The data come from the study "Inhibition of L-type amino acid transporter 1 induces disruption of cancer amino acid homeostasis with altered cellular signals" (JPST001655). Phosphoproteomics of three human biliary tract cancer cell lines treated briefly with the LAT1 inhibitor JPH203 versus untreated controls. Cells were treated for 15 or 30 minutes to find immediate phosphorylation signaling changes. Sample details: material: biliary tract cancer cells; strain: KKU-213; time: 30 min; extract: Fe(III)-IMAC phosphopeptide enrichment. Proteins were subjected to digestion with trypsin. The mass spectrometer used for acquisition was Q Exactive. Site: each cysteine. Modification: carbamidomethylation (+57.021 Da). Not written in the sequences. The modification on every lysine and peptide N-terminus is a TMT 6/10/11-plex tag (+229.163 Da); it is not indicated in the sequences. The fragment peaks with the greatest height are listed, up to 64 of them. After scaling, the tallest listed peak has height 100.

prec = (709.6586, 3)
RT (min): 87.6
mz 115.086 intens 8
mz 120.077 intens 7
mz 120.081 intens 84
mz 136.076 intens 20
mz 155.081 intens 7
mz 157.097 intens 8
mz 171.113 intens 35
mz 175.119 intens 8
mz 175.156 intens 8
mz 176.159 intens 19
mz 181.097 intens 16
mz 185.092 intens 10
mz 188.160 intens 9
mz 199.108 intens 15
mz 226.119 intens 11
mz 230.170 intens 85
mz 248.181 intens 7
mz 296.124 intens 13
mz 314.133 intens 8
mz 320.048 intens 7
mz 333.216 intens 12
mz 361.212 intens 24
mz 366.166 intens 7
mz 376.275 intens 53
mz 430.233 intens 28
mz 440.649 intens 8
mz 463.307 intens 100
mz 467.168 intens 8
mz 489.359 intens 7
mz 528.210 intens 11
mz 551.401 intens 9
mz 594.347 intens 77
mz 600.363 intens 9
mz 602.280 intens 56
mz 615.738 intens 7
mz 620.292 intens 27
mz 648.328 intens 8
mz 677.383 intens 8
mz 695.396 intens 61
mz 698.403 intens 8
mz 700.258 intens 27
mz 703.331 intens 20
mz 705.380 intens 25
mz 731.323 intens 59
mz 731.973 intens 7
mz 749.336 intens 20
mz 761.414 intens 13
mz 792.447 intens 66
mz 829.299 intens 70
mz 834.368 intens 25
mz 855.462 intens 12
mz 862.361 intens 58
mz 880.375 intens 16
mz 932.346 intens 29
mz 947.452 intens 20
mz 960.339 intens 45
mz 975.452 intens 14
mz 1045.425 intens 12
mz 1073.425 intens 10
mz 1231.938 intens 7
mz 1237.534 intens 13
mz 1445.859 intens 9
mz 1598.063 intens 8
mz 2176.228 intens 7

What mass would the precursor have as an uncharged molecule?
2125.954 Da, which is the difference m/z − 1.00728 multiplied by 3.

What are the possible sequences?
1) MS(+79.97)GDEMIFDPTMSK [0.99]

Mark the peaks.
y1 (376.275); y2 (463.307); y3 (594.347); y4 (695.396); y5 (792.447); b1 (361.212); b2 (528.210); b4 (700.258); b5 (829.299); b6 (960.339); b7 (1073.425); y4-H2O (677.383); b2-H3PO4 (430.233); b4-H3PO4 (602.280); b5-H3PO4 (731.323); b6-H3PO4 (862.361); b7-H3PO4 (975.452); b9-H3PO4 (1237.534); a1 (333.216); a6 (932.346); a7 (1045.425); int. PT-CO (171.113); int. PT-H2O (181.097); int. PT (199.108); int. DPT-H2O (296.124); int. DPT (314.133); immonium F (120.081); intact tag (230.170)